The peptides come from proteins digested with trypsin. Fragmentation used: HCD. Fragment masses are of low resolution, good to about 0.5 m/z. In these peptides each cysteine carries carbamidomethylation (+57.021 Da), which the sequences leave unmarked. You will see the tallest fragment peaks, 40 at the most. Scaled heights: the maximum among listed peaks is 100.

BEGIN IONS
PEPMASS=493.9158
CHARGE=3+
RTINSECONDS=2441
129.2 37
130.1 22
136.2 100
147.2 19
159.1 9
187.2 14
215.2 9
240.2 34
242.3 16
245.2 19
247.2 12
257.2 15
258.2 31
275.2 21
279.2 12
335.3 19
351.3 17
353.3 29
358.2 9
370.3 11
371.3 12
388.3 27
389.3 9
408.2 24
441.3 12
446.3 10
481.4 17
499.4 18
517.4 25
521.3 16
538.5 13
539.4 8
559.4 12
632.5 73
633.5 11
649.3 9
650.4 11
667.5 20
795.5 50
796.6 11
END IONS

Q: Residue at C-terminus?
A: Lysine, written K.

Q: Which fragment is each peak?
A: [(147.2, "y1"), (275.2, "y2"), (388.3, "y3"), (517.4, "y4"), (632.5, "y5"), (795.5, "y6"), (258.2, "b2"), (371.3, "b3"), (499.4, "b4"), (129.2, "y1-H2O"), (257.2, "y2-H2O"), (370.3, "y3-H2O"), (240.2, "b2-H2O"), (353.3, "b3-H2O"), (481.4, "b4-H2O"), (136.2, "Imm-Y"), (389.3, "y3 isotope"), (633.5, "y5 isotope"), (796.6, "y6 isotope")]

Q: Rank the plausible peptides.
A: EKLQGEYDELQK
P(correct): 99%
Not ruled out: none

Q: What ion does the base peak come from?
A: m/z: 136.2 | Ion: Imm-Y | Description: the immonium ion of tyrosine

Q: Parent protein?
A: DNA gyrase subunit A (gyrA, Q9RT53), residues 435 to 446.

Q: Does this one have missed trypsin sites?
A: 1 missed: after K2.